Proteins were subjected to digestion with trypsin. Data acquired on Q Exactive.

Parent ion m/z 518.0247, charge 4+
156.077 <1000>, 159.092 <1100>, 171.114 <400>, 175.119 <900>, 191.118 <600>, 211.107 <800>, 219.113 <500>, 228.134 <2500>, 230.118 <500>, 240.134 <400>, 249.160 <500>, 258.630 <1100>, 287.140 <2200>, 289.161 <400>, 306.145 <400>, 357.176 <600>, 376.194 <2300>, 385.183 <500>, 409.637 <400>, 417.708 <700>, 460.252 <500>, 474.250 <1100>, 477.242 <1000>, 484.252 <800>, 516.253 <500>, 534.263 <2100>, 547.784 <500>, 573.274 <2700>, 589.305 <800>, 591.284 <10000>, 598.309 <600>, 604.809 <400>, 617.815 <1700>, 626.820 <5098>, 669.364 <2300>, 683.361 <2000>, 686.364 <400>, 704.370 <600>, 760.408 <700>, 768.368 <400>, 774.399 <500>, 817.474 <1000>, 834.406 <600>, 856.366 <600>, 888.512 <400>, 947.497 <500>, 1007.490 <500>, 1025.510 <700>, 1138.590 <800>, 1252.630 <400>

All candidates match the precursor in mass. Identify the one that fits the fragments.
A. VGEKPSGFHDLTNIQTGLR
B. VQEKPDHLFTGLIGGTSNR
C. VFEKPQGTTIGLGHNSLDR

VQEKPDHLFTGLIGGTSNR, listed as B. The b and y ion matches total 2 for A, 18 for B and 2 for C.

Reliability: 99%
Ions assigned:
171.114 → int. GL
175.119 → y1
211.107 → b2-NH3
228.134 → b2
230.118 → y4-H2O^2
258.630 → y5-H2O^2
287.140 → y6-H2O^2
289.161 → y2
306.145 → int. FTG
357.176 → b3
376.194 → y3
417.708 → b7^2
474.250 → b8^2
477.242 → y4
516.253 → y5-H2O
534.263 → y5
547.784 → b9^2
573.274 → y6-H2O
589.305 → b10-H2O^2
591.284 → y6
598.309 → b10^2
617.815 → b11-H2O^2
626.820 → b11^2
683.361 → b12^2
686.364 → y7-H2O
704.370 → y7
834.406 → b7
947.497 → b8
1252.630 → b11